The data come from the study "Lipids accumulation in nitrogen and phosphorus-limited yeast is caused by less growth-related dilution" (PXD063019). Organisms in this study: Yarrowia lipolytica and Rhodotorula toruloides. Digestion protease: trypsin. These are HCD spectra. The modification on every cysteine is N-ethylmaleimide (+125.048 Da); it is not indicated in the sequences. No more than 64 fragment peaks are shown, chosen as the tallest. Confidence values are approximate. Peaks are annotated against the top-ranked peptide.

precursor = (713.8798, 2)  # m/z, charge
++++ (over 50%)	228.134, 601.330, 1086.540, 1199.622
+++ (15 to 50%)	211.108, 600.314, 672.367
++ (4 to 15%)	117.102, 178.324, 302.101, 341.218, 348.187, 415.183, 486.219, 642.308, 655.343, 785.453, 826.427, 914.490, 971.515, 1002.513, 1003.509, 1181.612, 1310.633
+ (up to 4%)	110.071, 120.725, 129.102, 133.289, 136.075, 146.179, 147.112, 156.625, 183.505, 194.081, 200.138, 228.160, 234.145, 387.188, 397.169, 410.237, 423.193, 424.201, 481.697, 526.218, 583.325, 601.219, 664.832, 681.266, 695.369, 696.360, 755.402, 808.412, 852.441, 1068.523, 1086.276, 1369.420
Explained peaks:
129.102: y(1)-H2O
147.112: y(1)
200.138: a(2)
211.108: b(2)-NH3
228.134: b(2)
234.145: y(2)
341.218: b(3)
348.187: y(3)
415.183: int. IDGE
583.325: y(6)-H2O
600.314: y(12)²⁺
601.330: y(6)
642.308: b(6)
655.343: y(7)-NH3
672.367: y(7)
785.453: y(8)
808.412: b(8)-H2O
826.427: b(8)
914.490: y(9)
971.515: y(10)
1068.523: y(11)-H2O
1086.540: y(11)
1181.612: y(12)-H2O
1199.622: y(12)
Candidate peptides:
1) VQIDGELAPGVNSK - 99%
PTMs: none
Bond coverage: 10 of 13
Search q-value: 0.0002
Precursor neutral mass: 1425.745 Da